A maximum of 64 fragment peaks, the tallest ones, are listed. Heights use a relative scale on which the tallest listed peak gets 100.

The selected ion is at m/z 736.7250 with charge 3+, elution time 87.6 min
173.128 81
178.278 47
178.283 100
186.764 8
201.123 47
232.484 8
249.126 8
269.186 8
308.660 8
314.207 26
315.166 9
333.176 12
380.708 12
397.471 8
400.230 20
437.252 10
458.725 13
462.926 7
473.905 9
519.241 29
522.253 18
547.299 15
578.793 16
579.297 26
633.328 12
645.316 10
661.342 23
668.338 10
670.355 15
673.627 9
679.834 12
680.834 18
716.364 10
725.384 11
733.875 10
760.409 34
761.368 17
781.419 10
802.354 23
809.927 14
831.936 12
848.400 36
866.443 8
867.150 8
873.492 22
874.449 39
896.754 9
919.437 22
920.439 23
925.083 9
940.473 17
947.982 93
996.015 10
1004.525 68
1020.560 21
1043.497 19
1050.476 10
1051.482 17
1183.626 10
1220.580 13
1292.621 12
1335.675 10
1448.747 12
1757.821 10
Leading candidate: SLIFEGLQHYFIVNFPQR (99%)
Modifications: none
Calculated mass: 2207.1528 Da
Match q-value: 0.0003
Protein match: L-threonine dehydratase biosynthetic IlvA (ilvA, P37946)
Location: 331-348
Precursor neutral mass: 2207.153 Da
Order not fixed by the main ion series: S1-L2, L7-H9, P16-R18
Explained peaks: y3 (400.230) | y4 (547.299) | y5 (661.342) | y6^2 (380.708) | y7 (873.492) | y7^2 (437.252) | y8 (1020.560) | y9 (1183.626) | y12^2 (781.419) | y13^2 (809.927) | y14^2 (874.449) | y15^2 (947.982) | y16^2 (1004.525) | b2 (201.123) | b3 (314.207) | b11 (1335.675) | b11^2 (668.338) | b12 (1448.747) | y16-17^2 (996.015) | b12-17^2 (716.364) | a2 (173.128)

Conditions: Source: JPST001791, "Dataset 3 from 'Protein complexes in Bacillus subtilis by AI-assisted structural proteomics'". Taxonomy: Bacillus subtilis subsp. subtilis str. 168. Sample conditions: strain: 168; material: cells, soluble proteome; treatment: in-cell crosslinking with DSSO; extract: crosslinked peptides enriched by cation exchange and size exclusion chromatography. Digestion enzyme: trypsin. The peptides were measured on Orbitrap Fusion Lumos.